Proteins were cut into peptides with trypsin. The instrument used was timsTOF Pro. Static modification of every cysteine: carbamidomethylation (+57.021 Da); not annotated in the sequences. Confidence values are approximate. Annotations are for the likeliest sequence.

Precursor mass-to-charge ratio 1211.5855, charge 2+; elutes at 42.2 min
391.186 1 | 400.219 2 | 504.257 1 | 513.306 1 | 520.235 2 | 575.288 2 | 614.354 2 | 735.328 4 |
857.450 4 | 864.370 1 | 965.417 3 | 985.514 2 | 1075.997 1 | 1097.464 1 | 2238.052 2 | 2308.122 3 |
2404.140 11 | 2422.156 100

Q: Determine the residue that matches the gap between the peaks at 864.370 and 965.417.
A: The step is 101.047; threonine (T) has residue mass 101.048 and matches it.

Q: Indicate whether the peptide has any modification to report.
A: None.

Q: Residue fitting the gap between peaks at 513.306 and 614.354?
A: Observed difference: 101.048. Matching residue: threonine (T). Residue mass: 101.048.

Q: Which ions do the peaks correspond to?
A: 391.186: y3 +SER | 520.235: y4 +E | 735.328: y6 +SQ | 864.370: y7 +E | 965.417: y8 +T | 1075.997: y18^2 | 2238.052: y19 +S | 400.219: b4 | 513.306: b5 +L | 614.354: b6 +T | 857.450: b8 +GW | 985.514: b9 +Q | 2422.156: prec

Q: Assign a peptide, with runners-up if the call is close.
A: LASQLTGWQIDIMTESQESER (prob. 99%)

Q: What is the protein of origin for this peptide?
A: Transcription termination/antitermination protein NusA (nusA, A0A0H3C3M7), residues 336 to 356.

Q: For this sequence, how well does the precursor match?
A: The calculated value is m/z 1211.5814, and the resulting error is +3.4 ppm.